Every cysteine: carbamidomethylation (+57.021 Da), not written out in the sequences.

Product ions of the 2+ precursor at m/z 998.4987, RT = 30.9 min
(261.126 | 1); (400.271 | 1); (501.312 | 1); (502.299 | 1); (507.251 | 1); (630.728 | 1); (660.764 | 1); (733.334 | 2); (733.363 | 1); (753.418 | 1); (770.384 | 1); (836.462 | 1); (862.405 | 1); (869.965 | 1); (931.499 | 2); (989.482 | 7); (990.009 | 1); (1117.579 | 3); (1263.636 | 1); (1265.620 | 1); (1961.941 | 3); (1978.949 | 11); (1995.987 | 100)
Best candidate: QETFNLFANNNTTTRPK
Reliability: 0.90
Modifications: none | Molecular formula: C86H134N26O29 | Precursor neutral mass: 1994.983 Da | Order taken from the database: Q1-L6, F7-N9, N10-T13, R15-K17
Matched peaks:
400.27	y3
501.31	y4
733.36	b6
862.41	b7-H2O
931.50	y8
989.48	prec-H2O++
1263.64	y11
1995.99	prec

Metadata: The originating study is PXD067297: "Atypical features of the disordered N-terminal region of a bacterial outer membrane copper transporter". Sample source (organism): Caulobacter vibrioides NA1000. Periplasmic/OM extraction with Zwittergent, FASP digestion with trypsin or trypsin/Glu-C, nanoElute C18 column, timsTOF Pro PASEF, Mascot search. Conditions of this sample: strain: NA1000; medium: PYE. Proteins were proteolysed with trypsin. These spectra were measured on timsTOF Pro.